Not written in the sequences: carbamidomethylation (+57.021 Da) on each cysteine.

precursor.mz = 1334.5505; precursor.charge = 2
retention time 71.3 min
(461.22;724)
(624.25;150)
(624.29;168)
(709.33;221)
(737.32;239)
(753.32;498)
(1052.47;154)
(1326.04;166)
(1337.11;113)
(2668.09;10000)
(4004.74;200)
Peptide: CTAGYALGTDEMSCVAEVEYPCGK (90%)
PTMs: only the fixed ones | Elemental formula: C110H170N28O41S4 | Calculated monoisotopic mass: 2667.0961 Da | Mass error: -3.6 ppm | Matched intensity: 96% | From protein: Coagulation factor VIIi (f7i, A0A6P6NS66)
Marked peaks:
| m/z | ion |
|---|---|
| 461.22 | y4 |
| 624.25 | b6 |
| 624.29 | y5 |
| 737.32 | b7 |
| 753.32 | y6 |
| 1052.47 | y9 |
| 1326.04 | prec-NH3 2+ |
| 2668.09 | prec |

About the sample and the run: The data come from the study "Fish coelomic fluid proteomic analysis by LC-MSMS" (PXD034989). The peptides come from proteins digested with trypsin. Data acquired on timsTOF Pro.